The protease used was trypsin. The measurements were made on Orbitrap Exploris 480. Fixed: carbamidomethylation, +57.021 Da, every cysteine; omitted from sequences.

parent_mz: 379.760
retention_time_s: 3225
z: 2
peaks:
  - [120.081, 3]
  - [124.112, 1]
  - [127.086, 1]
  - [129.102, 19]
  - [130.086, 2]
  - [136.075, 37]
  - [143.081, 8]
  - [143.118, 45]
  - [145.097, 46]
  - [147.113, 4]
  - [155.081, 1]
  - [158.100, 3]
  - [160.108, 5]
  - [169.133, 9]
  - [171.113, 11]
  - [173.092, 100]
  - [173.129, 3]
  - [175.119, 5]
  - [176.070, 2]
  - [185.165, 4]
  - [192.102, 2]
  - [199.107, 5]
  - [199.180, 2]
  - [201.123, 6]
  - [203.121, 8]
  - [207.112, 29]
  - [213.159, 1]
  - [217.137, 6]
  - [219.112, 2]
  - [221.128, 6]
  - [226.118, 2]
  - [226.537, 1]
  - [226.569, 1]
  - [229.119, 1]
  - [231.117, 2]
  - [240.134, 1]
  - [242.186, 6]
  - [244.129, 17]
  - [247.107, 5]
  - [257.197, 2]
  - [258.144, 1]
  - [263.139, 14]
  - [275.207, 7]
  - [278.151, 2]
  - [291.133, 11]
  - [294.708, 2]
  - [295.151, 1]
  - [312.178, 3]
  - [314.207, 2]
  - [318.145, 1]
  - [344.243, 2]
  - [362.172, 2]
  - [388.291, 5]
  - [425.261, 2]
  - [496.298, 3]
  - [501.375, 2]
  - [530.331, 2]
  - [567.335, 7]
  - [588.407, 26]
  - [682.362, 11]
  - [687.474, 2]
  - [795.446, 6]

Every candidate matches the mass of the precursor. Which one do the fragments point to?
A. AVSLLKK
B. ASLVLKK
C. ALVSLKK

A fits best. The matched b and y ions number 10 for A, 5 for B and 5 for C.

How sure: 0.99
Explained peaks: 129.102 is y1-18 | 130.086 is y1-17 | 143.118 is a2 | 147.113 is y1 | 171.113 is b2 | 240.134 is b3-18 | 257.197 is y2-18 | 258.144 is b3 | 275.207 is y2 | 294.708 is y5^2 | 314.207 is SLL internal | 344.243 is y6^2 | 388.291 is y3 | 501.375 is y4 | 588.407 is y5 | 687.474 is y6